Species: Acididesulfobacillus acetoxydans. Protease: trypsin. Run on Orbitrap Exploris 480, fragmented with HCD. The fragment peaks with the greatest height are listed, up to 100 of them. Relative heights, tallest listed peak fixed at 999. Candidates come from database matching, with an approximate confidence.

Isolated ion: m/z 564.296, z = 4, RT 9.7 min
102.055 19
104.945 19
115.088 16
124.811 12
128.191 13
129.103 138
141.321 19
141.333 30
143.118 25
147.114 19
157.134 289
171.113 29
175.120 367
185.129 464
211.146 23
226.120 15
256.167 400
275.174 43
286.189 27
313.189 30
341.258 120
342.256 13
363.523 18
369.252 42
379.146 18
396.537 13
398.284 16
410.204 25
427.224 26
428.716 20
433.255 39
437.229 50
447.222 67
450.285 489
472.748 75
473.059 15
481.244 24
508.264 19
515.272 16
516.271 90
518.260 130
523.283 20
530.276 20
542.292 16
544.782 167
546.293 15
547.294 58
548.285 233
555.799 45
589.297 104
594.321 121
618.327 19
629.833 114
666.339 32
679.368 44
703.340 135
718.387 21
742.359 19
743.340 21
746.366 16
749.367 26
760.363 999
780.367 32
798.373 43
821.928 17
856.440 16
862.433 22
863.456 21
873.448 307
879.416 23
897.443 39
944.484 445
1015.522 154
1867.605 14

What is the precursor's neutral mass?
2253.155 Da, from (m/z − 1.00728) × 4.

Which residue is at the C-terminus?
That is arginine (R).

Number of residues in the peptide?
The peptide is 21 residues long.

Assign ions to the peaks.
a1 at 102.055, y1 at 175.120, y10^3 at 363.523, int. VVAV at 369.252, y9^2 at 516.271, y10^2 at 544.782, b16^3 at 546.293, y16^3 at 548.285, b17^3 at 589.297, y11^2 at 594.321, y5 at 618.327, y12^2 at 629.833, y19^3 at 666.339, y13^2 at 679.368, y6 at 749.367, b7-H2O at 780.367, b7 at 798.373, y16^2 at 821.928, b8-H2O at 879.416, b8 at 897.443

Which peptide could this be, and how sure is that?
EKPQEGEVVAVGPGKMEKGER [99%]

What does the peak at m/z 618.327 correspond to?
You are looking at y5 at m/z 618.327, which corresponds to the last 5 residues (EKGER), charge 1+.

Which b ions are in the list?
b7, b8, b16 and b17.